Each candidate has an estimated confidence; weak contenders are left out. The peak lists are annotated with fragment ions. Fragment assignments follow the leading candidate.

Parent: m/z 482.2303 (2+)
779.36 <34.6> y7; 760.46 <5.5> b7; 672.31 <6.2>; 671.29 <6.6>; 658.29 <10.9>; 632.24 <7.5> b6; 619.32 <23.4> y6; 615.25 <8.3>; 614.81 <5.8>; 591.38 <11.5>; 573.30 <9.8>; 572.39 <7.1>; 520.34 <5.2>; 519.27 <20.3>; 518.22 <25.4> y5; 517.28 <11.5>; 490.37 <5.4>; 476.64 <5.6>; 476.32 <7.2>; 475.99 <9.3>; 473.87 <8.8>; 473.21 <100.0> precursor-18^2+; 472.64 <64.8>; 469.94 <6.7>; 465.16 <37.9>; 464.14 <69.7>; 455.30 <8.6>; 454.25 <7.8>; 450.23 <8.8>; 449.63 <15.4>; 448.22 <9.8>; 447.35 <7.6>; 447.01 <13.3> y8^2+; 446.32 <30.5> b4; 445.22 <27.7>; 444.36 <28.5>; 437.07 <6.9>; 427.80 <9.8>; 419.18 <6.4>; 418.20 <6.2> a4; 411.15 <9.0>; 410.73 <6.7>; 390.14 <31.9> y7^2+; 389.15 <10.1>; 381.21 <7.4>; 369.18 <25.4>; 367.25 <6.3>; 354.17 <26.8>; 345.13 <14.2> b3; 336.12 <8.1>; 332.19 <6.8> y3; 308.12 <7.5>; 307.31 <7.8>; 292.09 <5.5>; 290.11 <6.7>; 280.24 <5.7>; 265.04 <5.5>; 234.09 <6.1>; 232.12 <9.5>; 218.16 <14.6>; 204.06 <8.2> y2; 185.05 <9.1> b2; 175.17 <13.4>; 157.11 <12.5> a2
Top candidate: ALC(cam)TGEQGK (prob. 99%)
Modified residues: carbamidomethylation on C3
Error: -3.2 ppm
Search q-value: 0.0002
Taxon: Prymnesium parvum

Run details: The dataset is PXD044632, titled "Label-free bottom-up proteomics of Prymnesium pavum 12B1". Taxon: Prymnesium parvum. Experimental condition: strain: 12B1; material: lyophilized cell pellet; extract: tryptic peptides (urea/SDS lysate). Protein cleavage by trypsin. The peptide ions were fragmented by CID; the mass spectrometer was Orbitrap Fusion. Fragment masses are of low resolution, good to about 0.5 m/z.